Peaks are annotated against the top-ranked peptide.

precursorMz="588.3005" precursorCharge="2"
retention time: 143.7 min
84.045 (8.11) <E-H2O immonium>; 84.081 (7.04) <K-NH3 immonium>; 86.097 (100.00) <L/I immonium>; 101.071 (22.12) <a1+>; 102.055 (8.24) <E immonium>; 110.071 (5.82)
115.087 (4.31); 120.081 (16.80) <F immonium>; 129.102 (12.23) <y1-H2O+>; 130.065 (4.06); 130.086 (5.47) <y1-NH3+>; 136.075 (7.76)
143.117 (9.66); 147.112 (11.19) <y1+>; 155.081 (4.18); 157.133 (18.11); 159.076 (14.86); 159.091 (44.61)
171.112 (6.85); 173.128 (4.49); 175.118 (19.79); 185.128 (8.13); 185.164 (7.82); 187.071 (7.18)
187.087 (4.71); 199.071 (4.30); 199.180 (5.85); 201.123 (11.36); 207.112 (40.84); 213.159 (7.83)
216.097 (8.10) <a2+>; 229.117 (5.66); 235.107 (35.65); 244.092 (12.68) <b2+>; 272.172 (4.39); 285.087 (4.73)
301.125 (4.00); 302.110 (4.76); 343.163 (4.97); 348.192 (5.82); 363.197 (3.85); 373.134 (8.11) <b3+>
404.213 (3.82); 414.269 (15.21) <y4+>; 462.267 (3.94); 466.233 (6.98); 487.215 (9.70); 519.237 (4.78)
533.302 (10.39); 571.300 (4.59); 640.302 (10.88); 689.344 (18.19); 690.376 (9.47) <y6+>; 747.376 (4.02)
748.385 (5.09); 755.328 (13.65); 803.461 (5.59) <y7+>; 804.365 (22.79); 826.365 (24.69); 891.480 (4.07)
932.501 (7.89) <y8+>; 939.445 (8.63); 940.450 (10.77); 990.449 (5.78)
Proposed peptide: [Carbamidomethyl]-ADELFEPGIK (50%); AD[Carbamidomethyl]ELFEPGIK (20%)
The doubt is over which residue is modified.
Observed mass: 1174.586 Da

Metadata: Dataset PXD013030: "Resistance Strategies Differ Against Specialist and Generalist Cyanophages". Sample details: organism: Synechococcus; treatment: cyanophage infection. Protein cleavage by trypsin. Instrument: Q Exactive, HCD.